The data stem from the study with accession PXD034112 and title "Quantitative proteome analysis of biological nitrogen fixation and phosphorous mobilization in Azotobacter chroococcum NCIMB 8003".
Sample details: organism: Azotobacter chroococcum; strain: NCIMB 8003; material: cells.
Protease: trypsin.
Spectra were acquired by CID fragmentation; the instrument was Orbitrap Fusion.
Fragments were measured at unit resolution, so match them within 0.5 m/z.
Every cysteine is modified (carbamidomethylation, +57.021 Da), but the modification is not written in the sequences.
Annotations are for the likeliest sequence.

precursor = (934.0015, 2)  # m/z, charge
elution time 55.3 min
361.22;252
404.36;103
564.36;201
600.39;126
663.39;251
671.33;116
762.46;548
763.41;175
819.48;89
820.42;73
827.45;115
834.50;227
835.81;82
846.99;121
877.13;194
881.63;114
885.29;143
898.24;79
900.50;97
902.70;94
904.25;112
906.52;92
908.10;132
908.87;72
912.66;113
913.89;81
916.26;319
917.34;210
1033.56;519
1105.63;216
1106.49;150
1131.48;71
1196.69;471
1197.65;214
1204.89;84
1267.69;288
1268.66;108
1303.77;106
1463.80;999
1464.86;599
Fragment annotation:
  564.36 y6
  663.39 y7
  762.46 y8
  1033.56 y11
  1196.69 y12
  1267.69 y13
  1463.80 y15
  404.36 b4
  600.39 b6
  671.33 b7
  834.50 b8
  1105.63 b11
  1303.77 b13
  846.99 b18^2+
  763.41 y8 iso1
  1106.49 b11 iso1
  1197.65 y12 iso1
  1268.66 y13 iso1
  1464.86 y15 iso1
Peptide: AKGFPVAYVGDVVGTGSSR
ID confidence: 0.99
Competing matches: none
Bond coverage: 8 of 18; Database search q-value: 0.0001; Observed mass: 1865.988 Da; Residues the ladder does not order: A1-F4, P5-V6, V9-D11, G14-S18